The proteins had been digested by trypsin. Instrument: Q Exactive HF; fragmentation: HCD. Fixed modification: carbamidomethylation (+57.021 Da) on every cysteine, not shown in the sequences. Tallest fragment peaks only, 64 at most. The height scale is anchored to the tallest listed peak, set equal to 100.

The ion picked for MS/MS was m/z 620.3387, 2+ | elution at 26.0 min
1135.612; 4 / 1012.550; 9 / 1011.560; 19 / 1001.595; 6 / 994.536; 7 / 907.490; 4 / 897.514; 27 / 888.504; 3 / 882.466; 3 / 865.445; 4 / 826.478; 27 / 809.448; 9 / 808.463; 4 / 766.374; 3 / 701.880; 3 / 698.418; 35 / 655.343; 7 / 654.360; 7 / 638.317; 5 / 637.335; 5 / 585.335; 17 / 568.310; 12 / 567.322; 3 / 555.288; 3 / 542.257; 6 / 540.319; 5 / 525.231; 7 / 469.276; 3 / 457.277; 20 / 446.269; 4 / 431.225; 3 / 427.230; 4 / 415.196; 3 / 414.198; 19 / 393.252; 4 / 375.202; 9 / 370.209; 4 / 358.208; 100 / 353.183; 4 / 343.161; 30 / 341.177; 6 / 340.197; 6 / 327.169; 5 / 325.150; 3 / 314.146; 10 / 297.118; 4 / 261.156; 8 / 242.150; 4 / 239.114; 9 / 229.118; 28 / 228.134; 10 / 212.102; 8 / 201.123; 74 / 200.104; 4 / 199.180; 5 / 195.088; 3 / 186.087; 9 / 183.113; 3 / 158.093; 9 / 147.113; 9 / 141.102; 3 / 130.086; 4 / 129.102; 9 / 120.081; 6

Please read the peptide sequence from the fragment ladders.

The 2+ precursor ion, m/z 620.3387, has neutral mass 1238.663 Da.

Take water plus a proton (19.018) as the start and read the y series from the C-terminus:
y1 147.113: +128.095 = K
y2 261.156: +114.043 = N
y3 358.208: +97.052 = P
y4 457.277: +99.069 = V
y5 585.335: +128.058 = Q
y6 698.418: +113.083 = L/I
y7 826.478: +128.060 = Q
y8 897.514: +71.036 = A
y9 1011.560: +114.046 = N
From the last y ion to the whole peptide (MH+): 228.11 = a gap consistent with D + L/I, or E + V, or M + P

b series read N-terminus first; origin at a proton (1.007):
b2 229.118: +228.111 = a gap consistent with D + L/I, or E + V, or M + P
b3 343.161: +114.043 = N
b4 414.198: +71.037 = A
b5 542.257: +128.059 = Q
b6 655.343: +113.086 = L/I
b8 882.466: +227.123 = a gap consistent with A + R, or L/I + N, or Q + V
Remaining mass between the last b ion and MH+ - H2O: 339.19 = a gap that this step does not resolve

What the steps support is <228.111>NAQLQVPNK; they leave the rest open. Any L could be I.

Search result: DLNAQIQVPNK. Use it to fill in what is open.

228.111: DL, 228.111 by calculation
Whole peptide: calculated 1238.662 Da, measured 1238.663.

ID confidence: confident
Fragment assignments:
129.102 → y1-H2O
130.086 → y1-NH3
147.113 → y1
158.093 → int(NA-CO)
186.087 → int(NA)
200.104 → int(AQ)
201.123 → a2
212.102 → int(PN)
228.134 → int(LN)
229.118 → b2
242.150 → int(QI)
261.156 → y2
314.146 → int(NAQ)
325.150 → b3-H2O
340.197 → y3-H2O
343.161 → b3
358.208 → y3
370.209 → int(QIQ)
414.198 → b4
427.230 → int(LNAQ)
457.277 → y4
469.276 → int(QIQV)
525.231 → b5-NH3
542.257 → b5
568.310 → y5-NH3
585.335 → y5
637.335 → b6-H2O
638.317 → b6-NH3
655.343 → b6
698.418 → y6
766.374 → b7-NH3
809.448 → y7-NH3
826.478 → y7
865.445 → b8-NH3
882.466 → b8
897.514 → y8
994.536 → y9-NH3
1011.560 → y9